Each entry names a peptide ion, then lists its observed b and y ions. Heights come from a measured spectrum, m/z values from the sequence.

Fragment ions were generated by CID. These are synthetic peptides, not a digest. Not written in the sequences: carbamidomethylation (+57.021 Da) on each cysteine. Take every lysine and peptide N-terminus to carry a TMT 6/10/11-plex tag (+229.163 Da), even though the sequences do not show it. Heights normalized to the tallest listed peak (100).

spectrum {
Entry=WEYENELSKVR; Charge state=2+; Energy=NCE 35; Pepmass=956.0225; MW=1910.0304
(416.250 45) [b1+]
(537.827 7) [y7++]
(545.292 95) [b2+]
(602.348 3) [y8++]
(631.445 14) [y3+]
(683.880 28) [y9++]
(708.355 38) [b3+]
(718.477 34) [y4+]
(748.401 10) [y10++]
(819.432 58) [b9++]
(831.561 82) [y5+]
(837.398 79) [b4+]
(868.967 63) [b10++]
(960.604 15) [y6+]
(1074.647 95) [y7+]
(1080.484 73) [b6+]
(1193.568 28) [b7+]
(1203.689 43) [y8+]
(1280.600 12) [b8+]
(1366.753 100) [y9+]
(1495.795 57) [y10+]
(1637.858 11) [b9+]
(1736.926 44) [b10+]
}

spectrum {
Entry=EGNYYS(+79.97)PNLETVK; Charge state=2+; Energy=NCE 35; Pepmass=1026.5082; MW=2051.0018
(359.213 16) [b1+]
(376.276 100) [y1+]
(416.234 8) [b2+]
(475.344 25) [y2+]
(530.277 22) [b3+]
(576.392 67) [y3+]
(693.341 51) [b4+]
(705.434 41) [y4+]
(818.518 34) [y5+]
(847.405 3) [y12++]
(856.404 65) [b5+]
(932.561 69) [y6+]
(1029.614 39) [y7+]
(1120.455 2) [b7+]
(1196.613 13) [y8+]
(1234.498 8) [b8+]
(1347.582 15) [b9+]
(1359.676 13) [y9+]
(1476.625 23) [b10+]
(1522.739 9) [y10+]
(1577.672 4) [b11+]
(1636.782 2) [y11+]
(1676.741 20) [b12+]
(1693.804 12) [y12+]
}

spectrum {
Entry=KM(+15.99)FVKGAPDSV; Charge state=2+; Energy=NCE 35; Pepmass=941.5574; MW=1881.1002
(587.428 9) [b1+]
(669.433 9) [b5++]
(697.943 5) [b6++]
(733.462 36) [b7++]
(839.502 100) [b9++]
(883.018 9) [b10++]
(902.514 9) [y7+]
}

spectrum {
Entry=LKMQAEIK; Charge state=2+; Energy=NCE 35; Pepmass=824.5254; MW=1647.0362
(343.254 10) [b1+]
(376.276 64) [y1+]
(480.309 5) [b4++]
(489.360 80) [y2+]
(515.828 7) [b5++]
(580.349 40) [b6++]
(618.402 22) [y3+]
(636.891 18) [b7++]
(653.402 73) [y7++]
(689.440 25) [y4+]
(700.512 51) [b2+]
(817.498 6) [y5+]
(831.553 13) [b3+]
(948.539 41) [y6+]
(959.611 33) [b4+]
(1030.648 20) [b5+]
(1159.691 100) [b6+]
(1272.775 65) [b7+]
(1305.797 27) [y7+]
}

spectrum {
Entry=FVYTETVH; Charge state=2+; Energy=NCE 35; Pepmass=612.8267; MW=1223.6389
(255.145 8) [y2+]
(356.193 11) [y3+]
(377.239 4) [b1+]
(476.307 30) [b2+]
(485.235 3) [y4+]
(586.283 5) [y5+]
(639.370 12) [b3+]
(740.418 11) [b4+]
(749.346 4) [y6+]
(848.415 2) [y7+]
(869.461 29) [b5+]
(970.508 47) [b6+]
(1069.577 100) [b7+]
}

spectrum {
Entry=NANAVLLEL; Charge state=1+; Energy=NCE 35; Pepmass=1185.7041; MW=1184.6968
(344.213 2) [b1+]
(415.250 4) [b2+]
(529.293 19) [b3+]
(600.330 36) [b4+]
(699.399 72) [b5+]
(812.483 87) [b6+]
(925.567 84) [b7+]
(1054.609 100) [b8+]
}

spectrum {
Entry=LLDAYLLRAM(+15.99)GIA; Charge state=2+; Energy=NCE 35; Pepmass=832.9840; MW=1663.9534
(343.254 22) [b1+]
(456.338 11) [b2+]
(571.365 100) [b3+]
(594.371 11) [b8++]
(731.918 11) [b11++]
(788.460 33) [b12++]
(805.466 22) [b5+]
(918.550 22) [b6+]
(1031.634 44) [b7+]
(1094.603 44) [y10+]
(1258.772 11) [b9+]
}

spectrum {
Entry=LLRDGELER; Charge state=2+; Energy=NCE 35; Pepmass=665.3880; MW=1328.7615
(304.162 2) [y2+]
(343.254 6) [b1+]
(364.237 3) [b4++]
(417.246 35) [y3+]
(456.338 6) [b2+]
(457.269 6) [b6++]
(513.811 3) [b7++]
(546.288 2) [y4+]
(578.332 27) [b8++]
(603.310 100) [y5+]
(612.439 18) [b3+]
(718.337 21) [y6+]
(727.466 88) [b4+]
(784.488 3) [b5+]
(874.438 3) [y7+]
(913.530 42) [b6+]
(987.522 2) [y8+]
(1026.615 4) [b7+]
(1155.657 70) [b8+]
}

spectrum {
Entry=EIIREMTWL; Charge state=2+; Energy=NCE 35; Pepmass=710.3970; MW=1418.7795
(318.181 6) [y2+]
(359.213 24) [b1+]
(371.245 14) [b4++]
(435.766 18) [b5++]
(472.297 20) [b2+]
(501.286 10) [b6++]
(531.294 2) [y8++]
(551.810 32) [b7++]
(585.381 18) [b3+]
(644.850 100) [b8++]
(679.312 8) [y5+]
(741.482 4) [b4+]
(835.413 12) [y6+]
(870.525 4) [b5+]
(948.497 16) [y7+]
(1001.565 6) [b6+]
(1061.581 26) [y8+]
(1102.613 14) [b7+]
(1288.692 2) [b8+]
}

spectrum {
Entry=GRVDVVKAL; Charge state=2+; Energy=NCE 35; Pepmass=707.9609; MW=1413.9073
(287.192 1) [b1+]
(443.293 11) [b2+]
(542.361 6) [b3+]
(560.397 23) [y3+]
(564.869 5) [y8++]
(606.895 50) [b7++]
(642.414 36) [b8++]
(657.388 100) [b4+]
(659.465 19) [y4+]
(756.457 10) [b5+]
(758.534 89) [y5+]
(855.525 12) [b6+]
(873.561 12) [y6+]
(972.629 15) [y7+]
(1128.730 1) [y8+]
}

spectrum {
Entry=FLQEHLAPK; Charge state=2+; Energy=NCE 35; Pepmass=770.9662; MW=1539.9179
(376.276 20) [y1+]
(377.239 11) [b1+]
(442.745 1) [b5++]
(462.279 2) [y6++]
(473.328 100) [y2+]
(490.323 9) [b2+]
(526.309 4) [y7++]
(544.366 39) [y3+]
(582.851 3) [y8++]
(618.381 13) [b3+]
(657.450 13) [y4+]
(747.424 27) [b4+]
(794.509 17) [y5+]
(884.483 22) [b5+]
(923.551 8) [y6+]
(997.567 37) [b6+]
(1051.610 7) [y7+]
(1068.604 62) [b7+]
(1164.694 5) [y8+]
(1165.657 5) [b8+]
}

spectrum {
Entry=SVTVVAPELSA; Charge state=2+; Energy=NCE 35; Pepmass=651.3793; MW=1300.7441
(290.171 1) [y3+]
(516.266 68) [y5+]
(517.318 9) [b3+]
(587.304 42) [y6+]
(616.387 8) [b4+]
(686.372 8) [y7+]
(715.455 47) [b5+]
(785.440 5) [y8+]
(786.492 100) [b6+]
(886.488 1) [y9+]
(1012.588 12) [b8+]
(1125.672 4) [b9+]
}